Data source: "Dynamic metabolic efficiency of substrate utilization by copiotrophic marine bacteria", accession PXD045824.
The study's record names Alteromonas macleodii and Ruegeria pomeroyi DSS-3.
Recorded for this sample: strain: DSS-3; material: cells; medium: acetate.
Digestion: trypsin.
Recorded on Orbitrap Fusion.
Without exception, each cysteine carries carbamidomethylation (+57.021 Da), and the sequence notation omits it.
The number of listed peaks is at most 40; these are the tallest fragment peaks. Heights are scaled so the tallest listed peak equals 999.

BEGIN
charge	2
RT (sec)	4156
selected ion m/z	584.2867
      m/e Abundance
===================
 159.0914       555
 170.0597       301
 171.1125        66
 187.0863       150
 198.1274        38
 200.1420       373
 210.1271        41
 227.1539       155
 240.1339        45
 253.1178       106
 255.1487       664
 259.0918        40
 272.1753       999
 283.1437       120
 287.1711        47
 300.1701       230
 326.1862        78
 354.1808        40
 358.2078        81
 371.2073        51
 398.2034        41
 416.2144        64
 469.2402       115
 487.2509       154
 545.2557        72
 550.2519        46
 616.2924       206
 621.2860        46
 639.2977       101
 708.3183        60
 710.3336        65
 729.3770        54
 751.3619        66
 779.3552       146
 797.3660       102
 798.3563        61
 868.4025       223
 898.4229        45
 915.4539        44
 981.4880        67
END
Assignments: 253.1178 is y2, 639.2977 is y5, 710.3336 is y6, 797.3660 is y7, 868.4025 is y8, 981.4880 is y9, 300.1701 is b2, 371.2073 is b3, 915.4539 is b8, 621.2860 is y5-18, 779.3552 is y7-18, 898.4229 is b8-17, 272.1753 is a2, 259.0918 is int EE, 287.1711 is int SAK, 358.2078 is int ASAK, 416.2144 is int SAKE, 550.2519 is int KEEY, 159.0914 is immonium W
Top candidate: WLASAKEEYA
Confidence in the match: 99%
Molecular formula: C54H78N12O17
Explained intensity: 51%
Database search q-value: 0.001
Source protein: Cytochrome c oxidase subunit 2 (ctaC, Q5LNX7)
Protein's organism: Ruegeria pomeroyi
Specificity: one end was not made by the enzyme
Order not shown by the fragments: K6-E8, Y9-A10